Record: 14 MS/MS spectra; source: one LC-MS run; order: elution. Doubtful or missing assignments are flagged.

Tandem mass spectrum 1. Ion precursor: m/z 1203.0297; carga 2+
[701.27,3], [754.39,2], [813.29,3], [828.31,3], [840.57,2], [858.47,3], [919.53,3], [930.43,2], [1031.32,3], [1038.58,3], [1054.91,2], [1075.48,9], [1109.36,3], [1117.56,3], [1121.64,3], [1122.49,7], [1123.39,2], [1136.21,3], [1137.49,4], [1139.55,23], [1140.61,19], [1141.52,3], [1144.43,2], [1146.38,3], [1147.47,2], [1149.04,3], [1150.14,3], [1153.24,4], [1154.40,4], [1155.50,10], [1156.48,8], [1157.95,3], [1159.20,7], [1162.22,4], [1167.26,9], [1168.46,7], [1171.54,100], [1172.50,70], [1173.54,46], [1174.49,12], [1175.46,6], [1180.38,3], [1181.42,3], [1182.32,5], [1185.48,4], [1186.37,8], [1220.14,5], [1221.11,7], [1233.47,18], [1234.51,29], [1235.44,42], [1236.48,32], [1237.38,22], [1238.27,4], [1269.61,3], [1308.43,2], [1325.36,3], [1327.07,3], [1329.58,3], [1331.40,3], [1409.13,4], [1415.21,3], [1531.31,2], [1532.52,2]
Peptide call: TC[Carbamidomethyl]MSRSSC[Carbamidomethyl]NSASSTPDSARSVR with an M+1 precursor
Confidence: 0.35
Next best: none in contention
Peak identities: y10 at 1075.48; y11-H2O at 1144.43; b10-H2O at 1153.24; b10 at 1171.54; b10 isotope at 1172.50; y12 at 1233.47; b12 at 1329.58

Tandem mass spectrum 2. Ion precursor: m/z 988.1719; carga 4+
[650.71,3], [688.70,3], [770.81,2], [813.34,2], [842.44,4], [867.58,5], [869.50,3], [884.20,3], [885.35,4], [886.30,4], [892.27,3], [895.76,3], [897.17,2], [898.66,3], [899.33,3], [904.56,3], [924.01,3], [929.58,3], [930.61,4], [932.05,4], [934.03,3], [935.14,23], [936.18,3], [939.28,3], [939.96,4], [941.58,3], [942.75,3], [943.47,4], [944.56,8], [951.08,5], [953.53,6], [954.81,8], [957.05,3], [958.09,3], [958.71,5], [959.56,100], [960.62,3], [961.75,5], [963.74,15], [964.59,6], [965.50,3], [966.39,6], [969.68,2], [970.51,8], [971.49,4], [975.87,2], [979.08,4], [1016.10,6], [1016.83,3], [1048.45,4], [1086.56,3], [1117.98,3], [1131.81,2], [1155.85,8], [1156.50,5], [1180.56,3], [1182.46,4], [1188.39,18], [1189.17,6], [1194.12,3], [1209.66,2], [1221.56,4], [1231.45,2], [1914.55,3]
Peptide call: unknown

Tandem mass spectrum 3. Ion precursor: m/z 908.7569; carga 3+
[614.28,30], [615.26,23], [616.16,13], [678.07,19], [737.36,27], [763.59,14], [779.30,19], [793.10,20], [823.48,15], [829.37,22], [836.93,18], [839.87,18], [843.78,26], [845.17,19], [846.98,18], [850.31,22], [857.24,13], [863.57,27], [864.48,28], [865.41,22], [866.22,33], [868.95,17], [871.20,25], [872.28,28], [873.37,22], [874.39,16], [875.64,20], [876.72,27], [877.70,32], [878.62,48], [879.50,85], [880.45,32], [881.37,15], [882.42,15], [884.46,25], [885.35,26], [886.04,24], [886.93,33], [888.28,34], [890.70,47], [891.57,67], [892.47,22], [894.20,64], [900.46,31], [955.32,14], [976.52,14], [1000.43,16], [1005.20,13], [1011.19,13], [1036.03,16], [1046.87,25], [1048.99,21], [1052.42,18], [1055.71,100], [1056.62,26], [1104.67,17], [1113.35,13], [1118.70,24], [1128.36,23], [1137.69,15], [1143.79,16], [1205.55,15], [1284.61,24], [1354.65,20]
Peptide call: no reliable match

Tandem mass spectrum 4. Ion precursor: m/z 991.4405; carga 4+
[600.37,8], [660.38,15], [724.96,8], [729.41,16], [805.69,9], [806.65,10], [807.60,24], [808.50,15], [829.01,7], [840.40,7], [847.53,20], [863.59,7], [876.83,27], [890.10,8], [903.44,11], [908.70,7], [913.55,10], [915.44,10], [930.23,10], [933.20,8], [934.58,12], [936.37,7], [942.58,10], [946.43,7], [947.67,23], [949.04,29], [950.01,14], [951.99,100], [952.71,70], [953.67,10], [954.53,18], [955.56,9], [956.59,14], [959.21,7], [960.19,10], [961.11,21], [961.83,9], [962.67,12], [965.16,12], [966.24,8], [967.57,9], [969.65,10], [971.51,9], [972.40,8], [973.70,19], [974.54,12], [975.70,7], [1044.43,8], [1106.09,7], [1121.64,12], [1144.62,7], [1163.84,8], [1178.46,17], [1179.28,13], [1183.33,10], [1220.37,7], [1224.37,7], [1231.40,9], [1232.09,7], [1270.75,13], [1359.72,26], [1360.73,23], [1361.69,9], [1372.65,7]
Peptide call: none found

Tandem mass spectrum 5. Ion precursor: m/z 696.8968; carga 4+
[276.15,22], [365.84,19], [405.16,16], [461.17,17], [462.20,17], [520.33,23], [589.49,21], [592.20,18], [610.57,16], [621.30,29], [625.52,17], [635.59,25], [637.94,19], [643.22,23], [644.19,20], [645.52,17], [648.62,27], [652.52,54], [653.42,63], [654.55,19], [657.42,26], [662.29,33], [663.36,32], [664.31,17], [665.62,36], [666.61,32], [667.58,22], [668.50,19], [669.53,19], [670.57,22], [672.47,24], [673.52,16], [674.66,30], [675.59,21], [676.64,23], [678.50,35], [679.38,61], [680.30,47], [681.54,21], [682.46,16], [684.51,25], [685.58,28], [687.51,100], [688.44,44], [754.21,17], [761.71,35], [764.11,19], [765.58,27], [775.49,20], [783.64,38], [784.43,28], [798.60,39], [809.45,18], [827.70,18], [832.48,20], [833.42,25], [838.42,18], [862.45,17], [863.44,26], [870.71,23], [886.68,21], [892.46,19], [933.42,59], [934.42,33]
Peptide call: unidentified

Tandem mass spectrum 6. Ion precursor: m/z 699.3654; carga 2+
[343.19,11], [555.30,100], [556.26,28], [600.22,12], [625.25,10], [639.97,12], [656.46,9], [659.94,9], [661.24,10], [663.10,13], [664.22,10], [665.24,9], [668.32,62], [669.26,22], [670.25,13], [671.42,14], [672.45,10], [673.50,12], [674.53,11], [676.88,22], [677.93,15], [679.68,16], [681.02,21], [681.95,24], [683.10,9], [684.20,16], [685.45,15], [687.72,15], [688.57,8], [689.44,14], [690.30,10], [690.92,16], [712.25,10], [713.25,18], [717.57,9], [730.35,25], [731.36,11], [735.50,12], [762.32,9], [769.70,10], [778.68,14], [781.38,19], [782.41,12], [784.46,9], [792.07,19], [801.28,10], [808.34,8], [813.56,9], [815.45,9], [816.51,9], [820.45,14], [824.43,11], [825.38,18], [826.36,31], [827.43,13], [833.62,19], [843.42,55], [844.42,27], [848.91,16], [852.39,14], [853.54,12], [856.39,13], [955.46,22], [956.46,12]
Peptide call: GLSNACALLPDPAR
Confidence: 0.90
Next best: none in contention
Mods: none; Theoretical neutral mass: 1396.7133 Da; Bonds covered: 6 of 13; Taxon: Mus musculus
Peak identities: y3 at 343.19; y5 at 555.30; y5 isotope at 556.26; b7-NH3 at 600.22; y6 at 668.32; y6 isotope at 669.26; b8 at 730.35; b8 isotope at 731.36; y7 at 781.38; y7 isotope at 782.41; b9-H2O at 825.38; b9-NH3 at 826.36; b9-NH3 isotope at 827.43; b9 at 843.42; b9 isotope at 844.42; y8 at 852.39; y9 at 955.46; y9 isotope at 956.46

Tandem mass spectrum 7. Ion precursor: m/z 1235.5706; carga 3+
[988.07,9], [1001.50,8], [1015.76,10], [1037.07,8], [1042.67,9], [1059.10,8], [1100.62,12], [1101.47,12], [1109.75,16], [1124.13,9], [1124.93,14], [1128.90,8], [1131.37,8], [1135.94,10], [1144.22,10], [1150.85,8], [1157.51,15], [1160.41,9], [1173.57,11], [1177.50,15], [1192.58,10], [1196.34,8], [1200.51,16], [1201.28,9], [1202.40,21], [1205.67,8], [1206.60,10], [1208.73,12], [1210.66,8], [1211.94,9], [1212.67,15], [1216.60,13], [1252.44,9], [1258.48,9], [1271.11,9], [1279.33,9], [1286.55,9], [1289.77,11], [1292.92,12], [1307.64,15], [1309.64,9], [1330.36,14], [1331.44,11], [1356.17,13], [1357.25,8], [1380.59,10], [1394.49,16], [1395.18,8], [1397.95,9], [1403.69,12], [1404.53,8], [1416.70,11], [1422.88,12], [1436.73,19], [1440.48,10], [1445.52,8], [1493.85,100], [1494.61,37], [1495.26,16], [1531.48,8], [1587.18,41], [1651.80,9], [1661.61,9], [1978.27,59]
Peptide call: C[Carbamidomethyl]ELEGEPTEGSDLTLQC[Carbamidomethyl]ESASGTKPIVYYWQR with an M+1 precursor
Confidence: 0.90
Next best: none in contention
Mods: carbamidomethylation on C1 and carbamidomethylation on C17; Theoretical neutral mass: 3702.6818 Da; Bonds covered: 7 of 31; Taxon: Mus musculus
Peak identities: y17 2+ at 1037.07; y29 3+ at 1101.47; y19 2+ at 1144.22; y20 2+ at 1200.51; y21 2+ at 1258.48; b12-H2O at 1286.55; y23 2+ or b25-H2O 2+ at 1330.36; y25 2+ or b27 2+ at 1445.52; y26 2+ at 1493.85; y28 2+ at 1587.18

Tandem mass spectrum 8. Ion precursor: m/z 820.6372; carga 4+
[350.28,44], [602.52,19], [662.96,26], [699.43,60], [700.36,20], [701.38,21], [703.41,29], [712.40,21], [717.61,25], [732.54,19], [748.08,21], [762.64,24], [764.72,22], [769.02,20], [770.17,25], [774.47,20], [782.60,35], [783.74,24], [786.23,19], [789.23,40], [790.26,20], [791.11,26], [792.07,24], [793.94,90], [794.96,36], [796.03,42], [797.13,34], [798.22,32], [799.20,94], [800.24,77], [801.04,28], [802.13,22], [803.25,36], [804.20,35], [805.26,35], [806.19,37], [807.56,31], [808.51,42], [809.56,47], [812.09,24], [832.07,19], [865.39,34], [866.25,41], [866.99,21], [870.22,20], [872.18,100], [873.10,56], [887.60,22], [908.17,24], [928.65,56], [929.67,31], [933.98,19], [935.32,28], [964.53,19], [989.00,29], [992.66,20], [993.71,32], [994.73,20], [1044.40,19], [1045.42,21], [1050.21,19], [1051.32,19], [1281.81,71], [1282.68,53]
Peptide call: QWNYKDDDDDQLFYTQLYLDPGLREK with an M+1 precursor
Confidence: 0.85
Next best: none in contention
Mods: none; Theoretical neutral mass: 3277.5204 Da; Bonds covered: 6 of 25; Taxon: Mus musculus
Peak identities: y6 2+ at 350.28; y5 or y10 2+ at 602.52; y6 at 699.43; y6 isotope at 700.36; b5-NH3 or b11-H2O 2+ at 703.41; b11 2+ at 712.40; b12 2+ at 769.02; y14 2+ at 872.18; y15 2+ at 928.65; y24 3+ at 989.00; y16 2+ at 992.66; y17 2+ at 1050.21

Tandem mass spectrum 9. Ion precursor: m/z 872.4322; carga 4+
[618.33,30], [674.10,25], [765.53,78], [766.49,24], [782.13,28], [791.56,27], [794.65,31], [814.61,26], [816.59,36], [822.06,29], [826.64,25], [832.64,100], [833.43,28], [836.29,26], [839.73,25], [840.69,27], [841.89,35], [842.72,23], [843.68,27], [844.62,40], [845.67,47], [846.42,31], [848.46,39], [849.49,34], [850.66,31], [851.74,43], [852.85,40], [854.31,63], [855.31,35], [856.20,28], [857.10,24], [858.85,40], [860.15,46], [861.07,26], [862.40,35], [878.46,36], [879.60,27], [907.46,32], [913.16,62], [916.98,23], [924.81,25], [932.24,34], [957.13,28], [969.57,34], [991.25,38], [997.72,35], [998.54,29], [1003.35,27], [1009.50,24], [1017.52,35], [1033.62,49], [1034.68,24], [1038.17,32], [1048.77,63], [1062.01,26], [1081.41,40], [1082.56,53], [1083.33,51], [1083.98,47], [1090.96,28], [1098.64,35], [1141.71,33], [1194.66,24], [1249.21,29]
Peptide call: ADLEAQRDVTYEEAKQFAEENGLLFLEASAK with an M+1 precursor
Confidence: 0.50
Next best: ADLEAQRDVTYEEAKQFAEEN[Deamidated]GLLFLEASAK (prob. 0.30)
Peak identities for the first candidate: y6 at 618.33; y7 at 765.53; y7 isotope at 766.49; y8 at 878.46; b16 2+ at 924.81; b25 3+ at 957.13; b18 2+ at 1033.62; y10 at 1048.77

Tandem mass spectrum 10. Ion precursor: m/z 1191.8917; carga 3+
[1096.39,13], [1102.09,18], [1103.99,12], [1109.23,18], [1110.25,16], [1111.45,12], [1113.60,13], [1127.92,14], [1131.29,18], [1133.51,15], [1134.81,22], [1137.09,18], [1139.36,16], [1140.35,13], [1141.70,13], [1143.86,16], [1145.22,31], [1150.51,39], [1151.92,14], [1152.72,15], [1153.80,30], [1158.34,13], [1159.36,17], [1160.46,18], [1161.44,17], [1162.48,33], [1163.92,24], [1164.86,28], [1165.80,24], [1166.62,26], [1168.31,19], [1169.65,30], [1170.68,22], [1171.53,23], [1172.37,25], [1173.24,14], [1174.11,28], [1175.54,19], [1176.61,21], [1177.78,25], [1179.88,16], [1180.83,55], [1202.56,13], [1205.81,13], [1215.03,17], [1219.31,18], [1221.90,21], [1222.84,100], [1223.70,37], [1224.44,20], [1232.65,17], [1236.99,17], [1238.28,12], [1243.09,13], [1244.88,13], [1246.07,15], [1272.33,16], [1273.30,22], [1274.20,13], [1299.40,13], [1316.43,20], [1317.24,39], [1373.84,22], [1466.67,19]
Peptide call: NDYSYWLSTPEPMPMSMAPISGDN[Deamidated]IRPFISR
Confidence: 0.25
Next best: none in contention
Peak identities: y21 2+ at 1174.11; y10 at 1175.54; y22 2+ at 1222.84; y23 2+ at 1273.30

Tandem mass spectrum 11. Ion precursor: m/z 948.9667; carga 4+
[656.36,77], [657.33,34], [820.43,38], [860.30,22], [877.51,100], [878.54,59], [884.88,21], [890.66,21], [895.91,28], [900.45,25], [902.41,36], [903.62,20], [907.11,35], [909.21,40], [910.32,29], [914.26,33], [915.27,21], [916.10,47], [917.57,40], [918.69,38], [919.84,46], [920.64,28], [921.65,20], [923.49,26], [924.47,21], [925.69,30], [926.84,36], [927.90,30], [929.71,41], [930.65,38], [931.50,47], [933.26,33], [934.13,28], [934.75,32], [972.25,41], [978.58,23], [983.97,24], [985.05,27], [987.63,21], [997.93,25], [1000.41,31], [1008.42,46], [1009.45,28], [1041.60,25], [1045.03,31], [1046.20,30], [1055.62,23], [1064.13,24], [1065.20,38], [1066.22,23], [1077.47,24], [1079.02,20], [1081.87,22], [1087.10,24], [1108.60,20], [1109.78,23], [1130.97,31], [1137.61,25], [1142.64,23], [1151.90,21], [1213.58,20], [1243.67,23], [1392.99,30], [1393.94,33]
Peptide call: KAEEVVPPAMYQFSQ[Deamidated]YVC[Carbamidomethyl]QQTGLEMPQLPTPPK
Confidence: 0.30
Next best: KAEEVVPPAMYQFSQYVC[Carbamidomethyl]QQTGLEMPQLPTPPK with an M+1 precursor (prob. 0.15); KAEEVVPPAMYQFSQYVC[Carbamidomethyl]Q[Deamidated]QTGLEMPQLPTPPK (prob. 0.15); KAEEVVPPAMYQFSQYVC[Carbamidomethyl]QQ[Deamidated]TGLEMPQLPTPPK (prob. 0.15)
Peak identities for the first candidate: b6 at 656.36; b6 isotope at 657.33; y8 at 877.51; y8 isotope at 878.54; b17 2+ at 985.05; y9 at 1008.42; y9 isotope at 1009.45; b18 2+ at 1065.20; y19 2+ at 1108.60; y10 at 1137.61; b21 2+ at 1243.67

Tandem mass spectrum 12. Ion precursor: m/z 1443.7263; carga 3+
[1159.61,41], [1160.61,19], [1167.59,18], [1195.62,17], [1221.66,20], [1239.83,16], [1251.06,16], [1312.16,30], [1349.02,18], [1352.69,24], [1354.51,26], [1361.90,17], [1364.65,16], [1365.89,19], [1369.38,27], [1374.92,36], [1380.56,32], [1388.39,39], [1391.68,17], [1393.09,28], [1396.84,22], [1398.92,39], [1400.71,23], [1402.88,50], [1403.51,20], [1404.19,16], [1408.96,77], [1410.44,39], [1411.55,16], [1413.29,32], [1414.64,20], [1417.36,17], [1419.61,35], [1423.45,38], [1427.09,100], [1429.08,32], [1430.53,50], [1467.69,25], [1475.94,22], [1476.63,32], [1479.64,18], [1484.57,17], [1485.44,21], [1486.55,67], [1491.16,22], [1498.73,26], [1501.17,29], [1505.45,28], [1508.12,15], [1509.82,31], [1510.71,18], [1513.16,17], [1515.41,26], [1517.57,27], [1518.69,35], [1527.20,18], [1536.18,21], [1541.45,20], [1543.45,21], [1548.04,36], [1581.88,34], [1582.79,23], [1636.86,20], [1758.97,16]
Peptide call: ILDDLSPHDQFDLISFSSEATTWKPLLVPASTENVNEAK with an M+1 precursor
Confidence: 0.40
Next best: none in contention
Peak identities: y11 at 1159.61; y11 isotope at 1160.61; b12 at 1396.84; y26 2+ at 1410.44; b13 at 1509.82; b13 isotope at 1510.71; y15 at 1581.88; y15 isotope at 1582.79

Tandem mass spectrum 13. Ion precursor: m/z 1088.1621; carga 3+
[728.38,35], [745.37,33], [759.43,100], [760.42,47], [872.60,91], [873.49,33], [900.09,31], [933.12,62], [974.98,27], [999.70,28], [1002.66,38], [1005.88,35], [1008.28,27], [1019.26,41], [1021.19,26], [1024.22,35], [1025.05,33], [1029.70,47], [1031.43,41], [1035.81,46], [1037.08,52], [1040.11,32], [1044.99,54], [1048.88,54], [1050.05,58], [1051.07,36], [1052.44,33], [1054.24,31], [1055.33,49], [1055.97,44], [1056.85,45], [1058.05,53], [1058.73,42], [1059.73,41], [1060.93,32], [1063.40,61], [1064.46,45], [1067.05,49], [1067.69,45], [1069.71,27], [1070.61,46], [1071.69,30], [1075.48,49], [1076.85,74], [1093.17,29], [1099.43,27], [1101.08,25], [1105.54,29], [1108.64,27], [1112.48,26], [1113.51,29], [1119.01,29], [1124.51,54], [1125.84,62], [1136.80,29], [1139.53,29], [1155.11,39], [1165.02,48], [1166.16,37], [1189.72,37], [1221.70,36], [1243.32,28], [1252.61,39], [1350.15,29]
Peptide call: ASEQADSMLGDFLDSDC[Carbamidomethyl]TTGSGSGLPFLVQR with an M+1 precursor
Confidence: 0.60
Next best: none in contention
Peak identities: y6 at 759.43; y6 isotope at 760.42; y7 at 872.60; y7 isotope at 873.49; y9-NH3 at 999.70; b11 at 1105.54; y21 2+ at 1136.80; y22 2+ at 1165.02; y23 2+ at 1221.70

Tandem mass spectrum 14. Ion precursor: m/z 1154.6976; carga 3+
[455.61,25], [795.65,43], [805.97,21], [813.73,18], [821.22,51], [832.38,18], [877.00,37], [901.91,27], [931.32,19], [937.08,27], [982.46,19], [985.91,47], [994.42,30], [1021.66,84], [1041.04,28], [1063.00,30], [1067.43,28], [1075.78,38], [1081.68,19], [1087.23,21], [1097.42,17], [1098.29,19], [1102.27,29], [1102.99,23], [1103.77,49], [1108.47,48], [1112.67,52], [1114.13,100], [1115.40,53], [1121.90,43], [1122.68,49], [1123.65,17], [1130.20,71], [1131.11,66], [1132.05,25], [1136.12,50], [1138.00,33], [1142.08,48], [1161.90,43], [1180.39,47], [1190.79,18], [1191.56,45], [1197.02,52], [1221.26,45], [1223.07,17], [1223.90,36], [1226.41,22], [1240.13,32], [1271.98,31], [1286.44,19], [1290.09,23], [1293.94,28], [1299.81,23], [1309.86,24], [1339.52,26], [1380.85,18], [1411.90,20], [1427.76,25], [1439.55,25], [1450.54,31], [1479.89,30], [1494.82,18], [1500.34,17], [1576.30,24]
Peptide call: not identified

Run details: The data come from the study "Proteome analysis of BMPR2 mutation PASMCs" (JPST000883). Species sampled: Mus musculus. The study examines how deleting PERK changes the proteome of pulmonary artery smooth muscle cells carrying a BMPR2 mutation under hypoxia. Cells with conditional PERK knockout are compared with PERK-intact cells, all under hypoxia. Proteins were cut into peptides with trypsin. Data acquired on Orbitrap Fusion ETD. Low-resolution MS/MS; allow 0.5 m/z on fragment masses.